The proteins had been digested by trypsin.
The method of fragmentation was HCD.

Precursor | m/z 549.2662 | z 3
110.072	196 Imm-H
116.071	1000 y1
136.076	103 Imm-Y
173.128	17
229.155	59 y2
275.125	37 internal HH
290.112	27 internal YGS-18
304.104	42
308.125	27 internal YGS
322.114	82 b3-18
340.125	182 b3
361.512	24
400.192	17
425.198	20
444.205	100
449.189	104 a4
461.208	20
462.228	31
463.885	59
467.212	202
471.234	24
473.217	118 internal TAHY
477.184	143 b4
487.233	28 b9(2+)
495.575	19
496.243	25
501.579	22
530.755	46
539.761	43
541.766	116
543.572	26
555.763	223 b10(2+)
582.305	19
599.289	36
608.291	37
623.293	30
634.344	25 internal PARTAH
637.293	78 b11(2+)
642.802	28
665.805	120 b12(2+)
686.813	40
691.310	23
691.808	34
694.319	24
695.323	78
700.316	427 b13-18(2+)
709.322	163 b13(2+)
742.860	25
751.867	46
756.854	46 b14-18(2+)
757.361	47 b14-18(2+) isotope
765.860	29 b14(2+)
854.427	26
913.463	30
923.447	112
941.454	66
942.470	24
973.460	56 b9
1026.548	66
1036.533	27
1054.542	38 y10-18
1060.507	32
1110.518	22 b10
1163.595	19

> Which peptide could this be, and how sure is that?
DSHHPARTAHYGSLP (prob. 99%)

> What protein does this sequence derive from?
Myelin basic protein (MBP, P02686), residues 193 to 207.

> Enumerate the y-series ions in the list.
y1 and y2.